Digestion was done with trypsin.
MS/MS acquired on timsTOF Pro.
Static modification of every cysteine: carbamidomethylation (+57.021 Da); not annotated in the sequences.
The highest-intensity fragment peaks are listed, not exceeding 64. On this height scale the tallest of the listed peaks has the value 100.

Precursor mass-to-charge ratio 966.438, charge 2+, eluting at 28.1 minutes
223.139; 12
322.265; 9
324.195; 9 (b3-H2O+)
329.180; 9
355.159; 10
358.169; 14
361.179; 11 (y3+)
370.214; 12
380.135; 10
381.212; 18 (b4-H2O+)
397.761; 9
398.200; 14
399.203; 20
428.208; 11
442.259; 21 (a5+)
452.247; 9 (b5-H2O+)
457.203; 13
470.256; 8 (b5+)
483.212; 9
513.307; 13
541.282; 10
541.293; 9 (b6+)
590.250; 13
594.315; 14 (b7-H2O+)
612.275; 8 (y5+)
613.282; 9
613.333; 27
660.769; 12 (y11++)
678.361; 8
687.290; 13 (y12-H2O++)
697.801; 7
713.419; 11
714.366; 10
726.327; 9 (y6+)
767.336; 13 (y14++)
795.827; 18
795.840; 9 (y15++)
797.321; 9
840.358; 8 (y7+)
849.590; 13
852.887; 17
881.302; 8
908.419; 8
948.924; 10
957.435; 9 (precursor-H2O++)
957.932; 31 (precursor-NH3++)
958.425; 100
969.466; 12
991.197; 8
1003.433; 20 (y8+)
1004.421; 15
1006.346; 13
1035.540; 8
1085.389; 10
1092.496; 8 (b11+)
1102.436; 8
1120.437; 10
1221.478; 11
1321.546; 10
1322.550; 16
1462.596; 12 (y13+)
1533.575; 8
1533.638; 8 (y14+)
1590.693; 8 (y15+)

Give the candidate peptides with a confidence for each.
- EVLGAAATTDYNNNHEGR | high

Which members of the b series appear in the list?
b5, b6 and b11.

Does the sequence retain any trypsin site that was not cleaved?
None present.

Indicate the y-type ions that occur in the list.
y3, y5, y6, y7, y8, y11, y13, y14 and y15.

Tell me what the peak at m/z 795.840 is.
At m/z 795.840 the ion is y15++, which denotes the last 15 residues (GAAATTDYNNNHEGR), charge 2+.